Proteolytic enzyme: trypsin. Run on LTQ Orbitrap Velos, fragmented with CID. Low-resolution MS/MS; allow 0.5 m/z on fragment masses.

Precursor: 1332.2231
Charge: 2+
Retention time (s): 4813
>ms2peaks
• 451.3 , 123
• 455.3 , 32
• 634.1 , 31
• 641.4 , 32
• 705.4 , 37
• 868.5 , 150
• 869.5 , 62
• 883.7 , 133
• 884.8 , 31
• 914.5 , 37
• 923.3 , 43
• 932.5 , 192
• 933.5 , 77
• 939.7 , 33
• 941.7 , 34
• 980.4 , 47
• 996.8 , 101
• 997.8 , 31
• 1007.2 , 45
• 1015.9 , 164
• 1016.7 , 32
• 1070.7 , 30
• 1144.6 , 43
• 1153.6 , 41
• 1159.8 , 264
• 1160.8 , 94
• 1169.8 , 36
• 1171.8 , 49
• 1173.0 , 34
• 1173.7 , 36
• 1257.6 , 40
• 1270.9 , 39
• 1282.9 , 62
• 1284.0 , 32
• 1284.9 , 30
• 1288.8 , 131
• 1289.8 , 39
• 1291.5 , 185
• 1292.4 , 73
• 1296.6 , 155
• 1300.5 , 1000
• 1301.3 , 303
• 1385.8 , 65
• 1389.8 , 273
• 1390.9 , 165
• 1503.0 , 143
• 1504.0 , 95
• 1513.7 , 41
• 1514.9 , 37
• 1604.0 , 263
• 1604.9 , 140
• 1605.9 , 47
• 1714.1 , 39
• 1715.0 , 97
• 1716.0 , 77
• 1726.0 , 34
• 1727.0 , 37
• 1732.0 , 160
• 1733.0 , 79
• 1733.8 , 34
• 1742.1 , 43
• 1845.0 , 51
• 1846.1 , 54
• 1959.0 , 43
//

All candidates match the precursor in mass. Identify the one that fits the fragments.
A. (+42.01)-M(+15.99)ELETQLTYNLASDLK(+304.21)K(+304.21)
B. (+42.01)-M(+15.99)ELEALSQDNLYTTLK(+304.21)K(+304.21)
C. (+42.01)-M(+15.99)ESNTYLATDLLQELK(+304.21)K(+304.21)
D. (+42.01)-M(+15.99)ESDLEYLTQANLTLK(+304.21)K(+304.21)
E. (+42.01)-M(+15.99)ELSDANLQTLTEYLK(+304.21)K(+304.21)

Answer: E ((+42.01)-M(+15.99)ELSDANLQTLTEYLK(+304.21)K(+304.21)). The counts of b and y ions that match are 4 for A, 5 for B, 4 for C, 7 for D and 18 for E.

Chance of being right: 99%
Peaks accounted for:
1389.8,y6
1159.8,y4
1604.0,y8
932.5,b8
1390.9,y6 isotope
1015.9,y12++
1732.0,y9
1503.0,y7
1604.9,y8 isotope
883.7,y2
1288.8,y5
451.3,y1
996.8,y3
1715.0,y9-NH3
1504.0,y7 isotope
1160.8,y4 isotope
1733.0,y9 isotope
1716.0,y9-NH3 isotope
933.5,b8 isotope
1846.1,y10 isotope
1845.0,y10
980.4,y11++
923.3,y10++
1144.6,b10-NH3
1257.6,b11-NH3
1714.1,y9-H2O
1289.8,y5 isotope
1270.9,y5-H2O
914.5,b8-H2O
705.4,b6
884.8,y2 isotope
997.8,y3 isotope
634.1,b5